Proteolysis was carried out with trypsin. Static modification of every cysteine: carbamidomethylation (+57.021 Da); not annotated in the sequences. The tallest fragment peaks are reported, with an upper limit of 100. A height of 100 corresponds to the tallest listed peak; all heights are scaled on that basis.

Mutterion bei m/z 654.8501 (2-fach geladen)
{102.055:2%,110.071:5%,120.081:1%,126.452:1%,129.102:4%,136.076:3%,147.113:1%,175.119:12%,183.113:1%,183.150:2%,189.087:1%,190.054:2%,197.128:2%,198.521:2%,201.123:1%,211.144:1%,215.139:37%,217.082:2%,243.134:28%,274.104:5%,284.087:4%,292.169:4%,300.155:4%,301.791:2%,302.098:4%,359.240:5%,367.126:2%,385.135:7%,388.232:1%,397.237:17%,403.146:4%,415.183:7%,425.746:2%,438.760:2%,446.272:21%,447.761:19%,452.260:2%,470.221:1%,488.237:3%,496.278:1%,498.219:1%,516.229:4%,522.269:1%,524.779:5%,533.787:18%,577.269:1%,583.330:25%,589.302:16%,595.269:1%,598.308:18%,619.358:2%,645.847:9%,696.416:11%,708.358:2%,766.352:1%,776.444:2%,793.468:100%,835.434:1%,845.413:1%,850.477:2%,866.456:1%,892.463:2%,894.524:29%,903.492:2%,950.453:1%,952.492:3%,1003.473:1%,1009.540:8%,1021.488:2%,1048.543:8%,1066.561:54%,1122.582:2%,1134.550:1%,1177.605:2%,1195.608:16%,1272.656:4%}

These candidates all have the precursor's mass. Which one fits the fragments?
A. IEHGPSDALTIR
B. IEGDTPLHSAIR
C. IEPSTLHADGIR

Choose B, IEGDTPLHSAIR. Matched b and y fragment ions: 7 for A, 20 for B and 7 for C.

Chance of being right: 0.99
Peak identities: 793.468 (y7); 1066.561 (y10); 215.139 (a2); 894.524 (y8); 243.134 (b2); 583.330 (y5); 446.272 (y4); 447.761 (y8++); 598.308 (y11++); 533.787 (y10++); 397.237 (y7++); 1195.608 (y11); 589.302 (y11-H2O++); 175.119 (y1); 696.416 (y6); 645.847 (p-H2O++); 1048.543 (y10-H2O); 1009.540 (y9); 415.183 (b4); 110.071 (imm(H)); 274.104 (GDT internal); 524.779 (y10-H2O++); 359.240 (y3); 403.146 (EGDT internal); 300.155 (b3); 284.087 (EGD-H2O internal); 302.098 (EGD internal); 516.229 (b5); 488.237 (a5); 776.444 (y7-NH3); 102.055 (imm(E)); 1177.605 (y11-H2O); 619.358 (PLHSAI internal); 217.082 (DT internal); 438.760 (y8-H2O++); 708.358 (b7-H2O); 1021.488 (b10); 183.150 (PL-CO internal); 388.232 (y7-H2O++); 498.219 (b5-H2O); 845.413 (b8-H2O); 189.087 (DT-CO internal); 950.453 (b9); 595.269 (b6-H2O); 1003.473 (b10-H2O); 211.144 (PL internal)